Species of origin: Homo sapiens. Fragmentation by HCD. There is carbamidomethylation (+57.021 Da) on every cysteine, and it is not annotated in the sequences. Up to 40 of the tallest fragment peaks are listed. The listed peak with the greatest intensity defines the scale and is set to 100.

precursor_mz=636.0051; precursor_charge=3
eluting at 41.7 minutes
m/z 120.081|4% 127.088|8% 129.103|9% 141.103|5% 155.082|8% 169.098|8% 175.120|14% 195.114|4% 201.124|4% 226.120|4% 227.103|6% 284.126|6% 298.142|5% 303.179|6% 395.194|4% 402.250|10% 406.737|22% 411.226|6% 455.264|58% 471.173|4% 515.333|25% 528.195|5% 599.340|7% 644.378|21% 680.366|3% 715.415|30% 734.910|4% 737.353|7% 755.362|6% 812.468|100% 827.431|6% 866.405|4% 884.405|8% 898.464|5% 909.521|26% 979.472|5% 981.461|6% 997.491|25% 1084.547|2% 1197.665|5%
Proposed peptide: GPEEDKVELPPAELVQR - very strong
Mods: none
Precursor mass error: +4.8 ppm
Explained intensity: 87%
Bond coverage: 13 of 16
Fragment annotation:
127.09 a2
141.10 PA-CO internal
155.08 b2
169.10 PA internal
175.12 y1
195.11 PP internal
227.10 PE internal
284.13 b3
298.14 PAE internal
303.18 y2
395.19 PPAE internal
402.25 y3
406.74 y7^2+
411.23 PAEL internal
455.26 y8^2+
471.17 PEED internal
515.33 y4
528.20 b5
644.38 y5
715.42 y6
737.35 b7-H2O
755.36 b7
812.47 y7
884.41 b8
909.52 y8
979.47 b9-H2O
997.49 b9